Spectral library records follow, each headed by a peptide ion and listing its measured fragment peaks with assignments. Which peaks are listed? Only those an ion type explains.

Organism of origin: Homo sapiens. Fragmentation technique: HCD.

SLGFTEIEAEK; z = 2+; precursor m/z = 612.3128
86.097 38 immonium L/I
102.055 4 immonium E
120.081 14 immonium F
129.103 9 y1-H2O
130.087 5 y1-NH3
147.113 10 y1
173.091 2 EA-CO internal
173.128 100 a2
177.102 6 GF-CO internal
201.087 4 EA internal
201.123 36 b2
205.097 2 GF internal
240.134 2 b3-H2O
258.145 19 b3
276.156 3 y2
347.193 7 y3
458.223 2 y4-H2O
476.234 6 y4
503.249 2 y9-H2O++
503.751 2 y9-H2O++ iso1
589.319 8 y5
718.357 7 y6
819.409 20 y7
966.476 6 y8
1005.487 3 y9-H2O
1023.497 35 y9
Estimated probability: 99%

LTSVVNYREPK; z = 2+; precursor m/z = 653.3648
129.103 10 y1-H2O
136.077 3 immonium Y
147.113 5 y1
159.114 10 SV-CO internal
187.109 5 SV internal
187.145 20 a2
197.129 17 b2-H2O
215.141 10 b2
226.157 5 y2-H2O
244.167 42 y2
284.162 28 b3-H2O
355.198 6 y3-H2O
383.230 7 b4-H2O
453.247 8 y7++
529.313 6 y4
537.295 5 y9-H2O++
546.294 6 y9++
596.824 15 y10++
692.378 16 y5
789.401 7 y6-NH3
806.421 62 y6
887.477 6 y7-H2O
905.488 100 y7
1004.553 20 y8
1034.568 17 a9
1062.561 19 b9
1074.555 7 y9-NH3
1091.588 61 y9
Estimated probability: 99%

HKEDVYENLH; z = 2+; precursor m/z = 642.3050
102.055 1 immonium E
110.072 100 immonium H
136.076 11 immonium Y
138.066 4 y1-H2O
156.077 98 y1
248.150 12 b2-H2O
251.150 2 y2-H2O
266.161 24 b2
269.161 10 y2
377.192 4 b3-H2O
383.204 9 y3
395.199 3 b3
407.154 2 YEN internal
494.236 2 y4-H2O
499.719 2 b8-NH3++
507.212 1 EDVY internal
508.225 4 b8++
510.234 4 b4
512.249 8 y4
564.771 2 b9++
565.266 2 y9-NH3++
573.773 11 y9++
609.295 5 b5
633.298 5 parent-H2O++
633.795 9 parent-NH3++
675.305 6 y5
772.359 2 b6
774.379 3 y6
889.396 5 y7
901.410 4 b7
1000.431 5 y8-H2O
1001.425 5 y8-NH3
1015.447 7 b8
1018.453 18 y8
1110.528 4 b9-H2O
1111.509 4 b9-NH3
1128.535 15 b9
1146.542 6 y9
Estimated probability: 99%

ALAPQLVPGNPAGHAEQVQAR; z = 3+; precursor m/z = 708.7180
157.135 4 a2
185.130 8 b2
226.119 21 PQ internal
256.168 2 b3
269.125 3 PGN internal
339.204 19 PQL internal
438.273 9 PQLV internal
582.301 19 y11++
623.668 21 y18+++
623.998 27 y18+++ iso1
667.843 3 y13++
716.359 100 y14++
730.387 4 y6
765.899 21 y15++
801.426 10 y7
822.439 9 y16++
822.943 11 y16++ iso1
934.996 7 y18++
935.500 9 y18++ iso1
938.492 2 y8
995.509 7 y9
1163.583 4 y11
1431.731 3 y14
1432.725 3 y14 iso1
Estimated probability: 99%